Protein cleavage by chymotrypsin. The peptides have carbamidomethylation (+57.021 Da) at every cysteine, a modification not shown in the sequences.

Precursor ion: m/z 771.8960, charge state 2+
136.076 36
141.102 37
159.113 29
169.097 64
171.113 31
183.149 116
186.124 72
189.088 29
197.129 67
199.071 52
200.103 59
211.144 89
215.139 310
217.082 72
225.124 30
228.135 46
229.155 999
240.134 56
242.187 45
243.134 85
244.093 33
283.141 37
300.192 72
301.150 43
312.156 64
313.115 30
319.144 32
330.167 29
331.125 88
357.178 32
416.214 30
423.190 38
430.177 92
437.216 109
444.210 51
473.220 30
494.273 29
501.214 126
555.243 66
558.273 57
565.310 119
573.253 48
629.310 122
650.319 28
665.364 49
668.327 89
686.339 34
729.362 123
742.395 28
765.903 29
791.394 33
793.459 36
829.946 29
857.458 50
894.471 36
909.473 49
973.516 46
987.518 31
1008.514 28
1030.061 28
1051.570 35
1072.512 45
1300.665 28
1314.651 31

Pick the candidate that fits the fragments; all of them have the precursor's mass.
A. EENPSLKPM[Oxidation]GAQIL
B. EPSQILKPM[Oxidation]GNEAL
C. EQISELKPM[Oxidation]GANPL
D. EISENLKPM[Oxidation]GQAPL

D, sequence EISENLKPM[Oxidation]GQAPL. Match counts for b and y ions: 0 for A, 0 for B, 2 for C and 11 for D.

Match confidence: near certain, 99%
Interpreted peaks: 141.102: internal-AP-28, 169.097: internal-AP, 189.088: internal-SE-28, 199.071: internal-SE-18, 200.103: internal-QA, 211.144: y2-18, 215.139: a2, 217.082: internal-SE, 225.124: b2-18, 228.135: internal-NL, 229.155: y2, 242.187: internal-LK, 243.134: b2, 244.093: internal-EN, 300.192: y3, 312.156: b3-18, 313.115: internal-SEN-18, 330.167: b3, 331.125: internal-SEN, 357.178: internal-ENL, 430.177: internal-PM[Oxidation]GQ, 444.210: internal-ISEN, 501.214: internal-PM[Oxidation]GQA, 555.243: b5-18, 558.273: b10^2+, 573.253: b5, 665.364: y7-64, 668.327: b6-18, 686.339: b6, 729.362: y7, 793.459: y8-64, 857.458: y8, 1300.665: y12, 1314.651: b12